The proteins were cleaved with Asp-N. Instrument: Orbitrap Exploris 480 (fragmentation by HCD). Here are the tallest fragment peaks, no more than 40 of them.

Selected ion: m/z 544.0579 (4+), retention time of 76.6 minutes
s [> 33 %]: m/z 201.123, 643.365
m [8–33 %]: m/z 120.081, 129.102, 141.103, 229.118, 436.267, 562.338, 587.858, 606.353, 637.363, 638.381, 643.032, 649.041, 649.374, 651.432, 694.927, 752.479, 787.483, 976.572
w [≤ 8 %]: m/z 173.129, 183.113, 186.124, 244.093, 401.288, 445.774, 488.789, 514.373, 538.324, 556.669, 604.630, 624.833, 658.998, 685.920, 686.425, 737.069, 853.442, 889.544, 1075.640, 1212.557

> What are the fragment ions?
y3 +RLI 401.288, y4 +I 514.373, y5 +H 651.432, y6 +T 752.479, y7 +H 889.544, y8 +S 976.572, y8(2+) 488.789, y9 +V 1075.640, y9(2+) 538.324, y10(2+) +V 587.858, y11(2+) +T 638.381, y12(2+) +L 694.927, y14(2+) +GK 787.483, y16(3+) +DQ 606.353, y17(3+) +Q 649.041, b2 +DL 229.118, y7-H2O(2+) 436.267, y12-H2O(2+) 685.920, a2 201.123, internal GK 186.124, internal QD 244.093, y17(3+) isotope 649.374, y12-H2O(2+) isotope 686.425

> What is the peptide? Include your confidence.
DLQDQGKLTVVSHTHIRLI
Reliability: 99%